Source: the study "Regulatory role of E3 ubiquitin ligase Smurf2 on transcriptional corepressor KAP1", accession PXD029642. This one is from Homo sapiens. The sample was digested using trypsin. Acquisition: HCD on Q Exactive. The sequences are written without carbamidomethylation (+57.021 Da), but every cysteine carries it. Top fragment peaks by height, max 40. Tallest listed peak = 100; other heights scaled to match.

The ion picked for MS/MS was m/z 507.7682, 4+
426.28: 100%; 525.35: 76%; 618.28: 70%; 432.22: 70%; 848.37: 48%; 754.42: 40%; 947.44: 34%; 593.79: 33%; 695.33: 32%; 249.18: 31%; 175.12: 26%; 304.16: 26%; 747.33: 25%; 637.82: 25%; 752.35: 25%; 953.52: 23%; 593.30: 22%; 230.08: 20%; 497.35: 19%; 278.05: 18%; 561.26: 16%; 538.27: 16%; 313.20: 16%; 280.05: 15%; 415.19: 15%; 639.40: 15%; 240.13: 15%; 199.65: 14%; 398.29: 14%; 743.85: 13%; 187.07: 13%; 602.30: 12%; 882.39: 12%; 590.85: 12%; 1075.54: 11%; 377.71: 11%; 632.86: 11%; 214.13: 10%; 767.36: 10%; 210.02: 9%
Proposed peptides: {"GRVLVNDAQKVTEGQ(deam)QER": 0.90, "GRVLVNDAQKVTEGQQ(deam)ER": 0.05}
Modified residues: deamidation on Q15; Formula: C83H142N28O31; Error: +2.0 ppm; Bonds covered: 16 of 17; From protein: Transcription intermediary factor 1-beta (TRIM28, Q13263); Measured neutral mass: 2027.044 Da
Peak identities under the best match:
mz,ion
175.12,y1
304.16,y2
432.22,y3
561.26,y4
618.28,y5
747.33,y6
848.37,y7
947.44,y8
1075.54,y9
538.27,y9²⁺
602.30,y10²⁺
637.82,y11²⁺
695.33,y12²⁺
752.35,y13²⁺
214.13,b2
313.20,b3
426.28,b4
525.35,b5
754.42,b7
377.71,b7²⁺
953.52,b9
590.85,b11²⁺
415.19,y3-NH3
593.30,y10-H2O²⁺
593.79,y10-NH3²⁺
743.85,y13-NH3²⁺
632.86,b12-NH3²⁺
398.29,a4
497.35,a5
187.07,internal DA
230.08,internal ND